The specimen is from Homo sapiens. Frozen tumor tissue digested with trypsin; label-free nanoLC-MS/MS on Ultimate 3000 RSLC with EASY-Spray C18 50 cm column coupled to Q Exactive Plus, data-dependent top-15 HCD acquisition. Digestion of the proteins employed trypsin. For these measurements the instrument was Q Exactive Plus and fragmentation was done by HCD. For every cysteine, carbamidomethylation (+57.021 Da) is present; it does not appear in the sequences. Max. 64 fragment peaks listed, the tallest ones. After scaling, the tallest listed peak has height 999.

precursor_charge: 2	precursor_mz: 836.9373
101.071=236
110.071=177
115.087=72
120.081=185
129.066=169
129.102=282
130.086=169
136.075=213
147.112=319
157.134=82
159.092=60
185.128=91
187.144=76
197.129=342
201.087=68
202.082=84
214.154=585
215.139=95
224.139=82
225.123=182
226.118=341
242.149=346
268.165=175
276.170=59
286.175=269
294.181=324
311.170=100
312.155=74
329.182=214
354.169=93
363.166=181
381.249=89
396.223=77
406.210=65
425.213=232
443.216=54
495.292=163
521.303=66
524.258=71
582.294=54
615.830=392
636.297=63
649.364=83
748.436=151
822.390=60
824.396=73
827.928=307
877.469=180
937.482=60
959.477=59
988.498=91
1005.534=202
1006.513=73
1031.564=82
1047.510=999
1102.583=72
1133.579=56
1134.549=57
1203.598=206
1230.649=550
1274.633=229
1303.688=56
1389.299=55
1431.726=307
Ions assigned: a1 = 101.071 | imm. F = 120.081 | y1-H2O = 129.102 | y1-NH3 = 130.086 | y1 = 147.112 | internal-SN = 202.082 | a2 = 214.154 | b2-H2O = 224.139 | b2-NH3 = 225.123 | internal-PQ = 226.118 | b2 = 242.149 | y2-H2O = 276.170 | y2 = 294.181 | b3-H2O = 311.170 | b3-NH3 = 312.155 | b3 = 329.182 | b4-H2O = 425.213 | b4 = 443.216 | y4 = 521.303 | y10^2 = 615.830 | y5 = 649.364 | y6 = 748.436 | p-H2O^2 = 827.928 | y7 = 877.469 | y8-NH3 = 988.498 | y8 = 1005.534 | b9-H2O = 1006.513 | y9 = 1133.579 | b10-H2O = 1134.549 | y10 = 1230.649 | y12 = 1431.726
First choice: QLSNPQQEVQNIFK (confidence 0.99)
PTMs: none
Calculated monoisotopic mass: 1671.8580 Da
Cleavages seen: 11 of 13
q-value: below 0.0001
Organism: Homo sapiens
Precursor neutral mass: 1671.860 Da